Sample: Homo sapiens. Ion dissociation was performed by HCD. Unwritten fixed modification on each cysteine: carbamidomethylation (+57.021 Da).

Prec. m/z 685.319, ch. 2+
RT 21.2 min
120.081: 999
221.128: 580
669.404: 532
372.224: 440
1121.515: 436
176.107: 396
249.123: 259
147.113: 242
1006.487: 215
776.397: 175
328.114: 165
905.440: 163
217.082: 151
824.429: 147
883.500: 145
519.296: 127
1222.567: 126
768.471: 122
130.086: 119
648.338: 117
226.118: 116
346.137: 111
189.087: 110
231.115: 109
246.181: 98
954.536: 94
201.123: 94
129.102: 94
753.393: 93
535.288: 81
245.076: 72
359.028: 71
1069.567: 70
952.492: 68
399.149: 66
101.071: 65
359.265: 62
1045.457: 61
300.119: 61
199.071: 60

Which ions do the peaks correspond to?
147.113: y1, 246.181: y2, 359.265: y3, 519.296: y4, 648.338: y5, 776.397: y6, 905.440: y7, 1006.487: y8, 1121.515: y9, 1222.567: y10, 249.123: b2, 129.102: y1-H2O, 130.086: y1-NH3, 231.115: b2-H2O, 346.137: b3-H2O, 221.128: a2, 189.087: internal TD-CO, 199.071: internal TD-H2O, 217.082: internal TD, 101.071: immonium Q, 120.081: immonium F

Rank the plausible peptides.
FTDTEQECLVK (99%)

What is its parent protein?
Protein ELYS (AHCTF1, Q8WYP5), residues 930 to 940.

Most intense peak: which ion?
The ion observed at m/z 120.081 is immonium F. It represents the immonium ion of phenylalanine.

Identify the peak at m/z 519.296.
The annotation at m/z 519.296 is y4, which stands for the last 4 residues (CLVK), charge 1+.